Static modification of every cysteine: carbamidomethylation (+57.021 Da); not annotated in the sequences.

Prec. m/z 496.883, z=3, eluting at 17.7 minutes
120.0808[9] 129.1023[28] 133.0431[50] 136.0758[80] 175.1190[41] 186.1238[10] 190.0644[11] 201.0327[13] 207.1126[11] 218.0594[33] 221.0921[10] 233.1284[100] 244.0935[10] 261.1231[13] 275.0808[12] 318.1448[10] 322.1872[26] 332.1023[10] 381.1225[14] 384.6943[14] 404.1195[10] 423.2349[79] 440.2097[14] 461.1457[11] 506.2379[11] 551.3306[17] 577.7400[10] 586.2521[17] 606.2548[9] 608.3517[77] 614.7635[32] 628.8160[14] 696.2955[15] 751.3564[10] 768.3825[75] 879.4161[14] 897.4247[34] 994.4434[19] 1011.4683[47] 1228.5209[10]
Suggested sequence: PYGCNECGKTFR, probability 0.99
Explained intensity: 93%; Measured neutral mass: 1487.627 Da; Order not fixed by the main ion series: none
Assigned peaks:
m/z 233.1284: a2
m/z 136.0758: imm(Y)
m/z 423.2349: y3
m/z 608.3517: y5
m/z 768.3825: y6
m/z 133.0431: imm(C(cam))
m/z 1011.4683: y8
m/z 175.1190: y1
m/z 897.4247: y7
m/z 218.0594: int. GC
m/z 614.7635: y10++
m/z 322.1872: y2
m/z 994.4434: y8-NH3
m/z 586.2521: y9++
m/z 551.3306: y4
m/z 696.2955: y11++
m/z 384.6943: y6++
m/z 879.4161: y7-H2O
m/z 381.1225: int. YGC
m/z 440.2097: y7-H2O++
m/z 261.1231: b2
m/z 275.0808: int. CN
m/z 190.0644: int. GC-CO
m/z 461.1457: int. GCNE
m/z 506.2379: y8++
m/z 221.0921: int. YG
m/z 577.7400: y9-NH3++
m/z 244.0935: int. NE
m/z 1228.5209: y10
m/z 318.1448: b3
m/z 332.1023: int. GCN
m/z 751.3564: y6-NH3
m/z 186.1238: int. GK
m/z 120.0808: imm(F)
m/z 606.2548: y10-NH3++

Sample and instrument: Conditions of this sample: run type: standard. Frag. method: HCD. The peptides are synthetic standards.